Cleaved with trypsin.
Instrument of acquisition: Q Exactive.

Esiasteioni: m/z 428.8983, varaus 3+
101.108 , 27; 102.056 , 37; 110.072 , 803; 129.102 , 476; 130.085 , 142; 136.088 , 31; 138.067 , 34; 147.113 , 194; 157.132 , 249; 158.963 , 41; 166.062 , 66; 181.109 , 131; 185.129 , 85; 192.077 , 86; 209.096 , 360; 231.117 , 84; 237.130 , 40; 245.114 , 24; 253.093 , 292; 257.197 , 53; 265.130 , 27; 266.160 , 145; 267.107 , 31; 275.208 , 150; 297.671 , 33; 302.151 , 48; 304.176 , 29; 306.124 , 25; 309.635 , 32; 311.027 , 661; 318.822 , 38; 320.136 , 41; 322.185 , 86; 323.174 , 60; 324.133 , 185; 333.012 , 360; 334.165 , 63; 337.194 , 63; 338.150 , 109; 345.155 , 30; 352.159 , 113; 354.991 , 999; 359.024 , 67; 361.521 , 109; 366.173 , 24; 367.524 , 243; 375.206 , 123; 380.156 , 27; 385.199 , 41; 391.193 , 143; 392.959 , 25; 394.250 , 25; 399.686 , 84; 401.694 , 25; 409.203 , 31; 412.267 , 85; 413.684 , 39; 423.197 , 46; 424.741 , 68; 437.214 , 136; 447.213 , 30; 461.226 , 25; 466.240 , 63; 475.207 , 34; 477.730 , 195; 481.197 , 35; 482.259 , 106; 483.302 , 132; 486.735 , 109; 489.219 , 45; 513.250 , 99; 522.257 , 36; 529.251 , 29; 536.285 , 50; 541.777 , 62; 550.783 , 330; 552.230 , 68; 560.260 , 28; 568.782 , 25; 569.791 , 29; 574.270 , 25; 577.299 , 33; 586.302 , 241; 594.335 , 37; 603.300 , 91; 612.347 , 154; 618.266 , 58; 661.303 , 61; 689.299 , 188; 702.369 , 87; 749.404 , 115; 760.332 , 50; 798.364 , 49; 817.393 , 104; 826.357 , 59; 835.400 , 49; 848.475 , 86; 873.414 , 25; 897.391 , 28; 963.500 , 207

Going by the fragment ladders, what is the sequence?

In neutral form, the 3+ precursor at m/z 428.8983 has a mass of 1283.673 Da.

Reading the y ions from the C-terminus, with water plus a proton (19.018) as the start:
y1 147.113: +128.095 = K
y2 275.208: +128.095 = K
y3 412.267: +137.059 = H
y4 483.302: +71.035 = A
y5 612.347: +129.045 = E
y6 749.404: +137.057 = H
y7 848.475: +99.071 = V
y8 963.500: +115.025 = D
Spacing between the final y ion and MH+: 321.18 = residues not identified by this step

b ladder, starting at 1.007 for a proton, read from the N-terminus:
b2 185.129: +184.122 = a gap consistent with A + L/I
b3 322.185: +137.056 = H
b4 437.214: +115.029 = D
b5 536.285: +99.071 = V
b? 873.414: +337.129 = residues not identified by this step
The gap from the last b ion to the whole peptide (MH+, less water) is 393.26, which corresponds to residues not identified by this step

From these steps alone: <184.122>HDVHEAHKK.

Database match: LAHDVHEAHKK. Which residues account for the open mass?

Gap 184.122 -> LA (184.121)
Whole peptide: calculated 1283.673 Da, measured 1283.673.

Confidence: 0.99
Interpreted peaks: 147.113 (y1), 275.208 (y2), 412.267 (y3), 483.302 (y4), 612.347 (y5), 749.404 (y6), 375.206 (y6++), 848.475 (y7), 424.741 (y7++), 963.500 (y8), 482.259 (y8++), 550.783 (y9++), 367.524 (y9+++), 586.302 (y10++), 185.129 (b2), 322.185 (b3), 437.214 (b4), 536.285 (b5), 401.694 (b7++), 873.414 (b8), 569.791 (b10++), 129.102 (y1-H2O), 130.085 (y1-NH3), 257.197 (y2-H2O), 594.335 (y5-H2O), 297.671 (y5-H2O++), 541.777 (y9-H2O++), 577.299 (y10-H2O++), 304.176 (b3-H2O), 157.132 (a2), 352.159 (internal-HDV), 423.197 (internal-AHDV), 466.240 (internal-EAHK), 475.207 (internal-HEAH), 489.219 (internal-HDVH), 101.108 (imm K), 102.056 (imm E), 110.072 (imm H)